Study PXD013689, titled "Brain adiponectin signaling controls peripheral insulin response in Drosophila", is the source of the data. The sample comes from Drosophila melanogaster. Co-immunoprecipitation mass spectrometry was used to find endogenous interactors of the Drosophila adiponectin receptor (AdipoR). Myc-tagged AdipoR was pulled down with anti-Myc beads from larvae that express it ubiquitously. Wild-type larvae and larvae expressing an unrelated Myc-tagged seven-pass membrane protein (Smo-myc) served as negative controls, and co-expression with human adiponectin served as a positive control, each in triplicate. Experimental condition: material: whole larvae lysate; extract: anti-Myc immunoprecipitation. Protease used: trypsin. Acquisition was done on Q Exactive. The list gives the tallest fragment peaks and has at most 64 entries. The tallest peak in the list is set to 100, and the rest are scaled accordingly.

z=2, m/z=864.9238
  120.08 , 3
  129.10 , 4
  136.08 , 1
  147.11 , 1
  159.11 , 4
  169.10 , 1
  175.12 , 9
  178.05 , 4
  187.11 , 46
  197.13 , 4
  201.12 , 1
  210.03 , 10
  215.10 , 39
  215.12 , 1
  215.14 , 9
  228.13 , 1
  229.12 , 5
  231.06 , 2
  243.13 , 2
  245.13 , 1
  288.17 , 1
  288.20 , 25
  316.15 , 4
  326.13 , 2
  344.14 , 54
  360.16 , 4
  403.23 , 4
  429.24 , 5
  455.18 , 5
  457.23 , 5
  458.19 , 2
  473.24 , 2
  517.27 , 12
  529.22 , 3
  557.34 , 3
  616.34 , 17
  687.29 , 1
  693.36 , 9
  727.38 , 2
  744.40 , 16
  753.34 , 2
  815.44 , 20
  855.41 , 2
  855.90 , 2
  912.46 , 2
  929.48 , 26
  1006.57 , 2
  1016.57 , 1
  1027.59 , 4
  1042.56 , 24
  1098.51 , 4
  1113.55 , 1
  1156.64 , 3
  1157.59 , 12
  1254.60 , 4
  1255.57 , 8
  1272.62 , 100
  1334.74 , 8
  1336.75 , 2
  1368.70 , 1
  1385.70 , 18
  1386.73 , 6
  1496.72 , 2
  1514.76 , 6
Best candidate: DVEIN[+0.9840]DLNAQVNDLR (confidence 0.99)
Monoisotopic mass: 1727.8326 Da
Mass error: +0.3 ppm
Bonds covered: 13 of 14
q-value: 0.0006
Marked peaks:
175.12	y1
187.11	a2
201.12	int(VE-28)
215.10	b2
215.14	int(EI-28)
228.13	int(LN)
229.12	int(VE)
231.06	int(N[+0.9840]D)
243.13	int(EI)
288.20	y2
316.15	a3
326.13	b3-18
344.14	b3
403.23	y3
457.23	b4
458.19	int(N[+0.9840]DLN)
517.27	y4
616.34	y5
687.29	b6
693.36	y12^2+
727.38	y6-17
744.40	y6
815.44	y7
912.46	y8-17
929.48	y8
1042.56	y9
1157.59	y10
1254.60	y11-18
1272.62	y11
1385.70	y12